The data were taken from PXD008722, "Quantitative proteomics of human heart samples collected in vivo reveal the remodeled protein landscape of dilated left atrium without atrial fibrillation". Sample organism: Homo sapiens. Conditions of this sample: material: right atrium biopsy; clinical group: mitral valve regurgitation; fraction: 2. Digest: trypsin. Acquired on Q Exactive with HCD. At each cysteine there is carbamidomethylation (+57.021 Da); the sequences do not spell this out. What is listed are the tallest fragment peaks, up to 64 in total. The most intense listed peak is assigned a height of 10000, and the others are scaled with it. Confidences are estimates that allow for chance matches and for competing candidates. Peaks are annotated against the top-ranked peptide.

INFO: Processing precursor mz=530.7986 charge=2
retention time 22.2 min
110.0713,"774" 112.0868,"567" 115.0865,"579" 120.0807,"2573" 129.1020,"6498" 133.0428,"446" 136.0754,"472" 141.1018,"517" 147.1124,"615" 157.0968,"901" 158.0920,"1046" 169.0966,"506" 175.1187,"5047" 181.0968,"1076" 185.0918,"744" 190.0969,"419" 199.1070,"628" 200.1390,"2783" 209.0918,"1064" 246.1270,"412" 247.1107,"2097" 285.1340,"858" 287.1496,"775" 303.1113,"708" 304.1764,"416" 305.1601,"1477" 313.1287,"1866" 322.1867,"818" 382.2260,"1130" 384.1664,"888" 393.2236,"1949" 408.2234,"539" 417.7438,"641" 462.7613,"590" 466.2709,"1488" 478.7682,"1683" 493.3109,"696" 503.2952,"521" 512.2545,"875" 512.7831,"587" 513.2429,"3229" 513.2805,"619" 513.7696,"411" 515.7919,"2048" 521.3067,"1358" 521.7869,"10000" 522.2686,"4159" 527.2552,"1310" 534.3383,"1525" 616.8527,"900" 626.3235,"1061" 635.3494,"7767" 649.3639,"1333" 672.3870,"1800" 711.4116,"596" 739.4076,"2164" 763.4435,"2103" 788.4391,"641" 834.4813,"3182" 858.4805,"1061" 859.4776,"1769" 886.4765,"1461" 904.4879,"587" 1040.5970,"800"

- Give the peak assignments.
  112.0868 → Imm-R-NH3
120.0807 → Imm-F
157.0968 → a2
158.0920 → y1-NH3
175.1187 → y1
185.0918 → b2
304.1764 → y2-H2O
305.1601 → y2-NH3
322.1867 → y2
478.7682 → y8-NH3²⁺
521.7869 → precursor-H2O²⁺
527.2552 → b5
534.3383 → y4
626.3235 → b6
649.3639 → y5
711.4116 → a7
739.4076 → b7
788.4391 → y6-NH3
858.4805 → a8
859.4776 → y7-NH3
886.4765 → b8

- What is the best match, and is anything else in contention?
  SPARDVIFR - 99%

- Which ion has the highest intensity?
  For m/z 521.7869, the assignment is precursor-H2O²⁺: the whole peptide after loss of water.